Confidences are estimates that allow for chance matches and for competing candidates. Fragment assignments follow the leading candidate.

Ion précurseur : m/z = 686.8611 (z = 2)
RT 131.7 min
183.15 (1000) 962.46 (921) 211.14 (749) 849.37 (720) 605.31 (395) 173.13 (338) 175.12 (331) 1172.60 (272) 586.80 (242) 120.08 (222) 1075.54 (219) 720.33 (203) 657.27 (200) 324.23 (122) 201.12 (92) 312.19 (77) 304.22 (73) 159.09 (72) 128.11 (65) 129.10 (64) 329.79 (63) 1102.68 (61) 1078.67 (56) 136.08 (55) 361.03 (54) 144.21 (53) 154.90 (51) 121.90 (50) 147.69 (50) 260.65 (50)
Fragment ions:
a2 173.13
y1 175.12
int PL-CO 183.15
b2 201.12
int PL 211.14
int TPL 312.19
int PLL 324.23
y10++ 586.80
y5 605.31
y6 720.33
y7 849.37
y8 962.46
y9 1075.54
y10 1172.60
Candidate peptides:
1) VTPLLEDALMDR: secure, 99%
Elemental formula: C59H101N15O20S; Protein match: Splicing factor 3B subunit 1 (SF3B1, O75533); Species: Homo sapiens; Termini: one end was not made by the enzyme; Residues whose order the peaks leave open: V1-T2, A8-D11

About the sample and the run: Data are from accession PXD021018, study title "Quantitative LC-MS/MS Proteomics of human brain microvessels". The sample was sourced from Homo sapiens. Conditions of this sample: material: brain microvessels; extract: tryptic peptides (FASP). Peptides were produced with trypsin as the protease. Acquired on Q Exactive HF with HCD.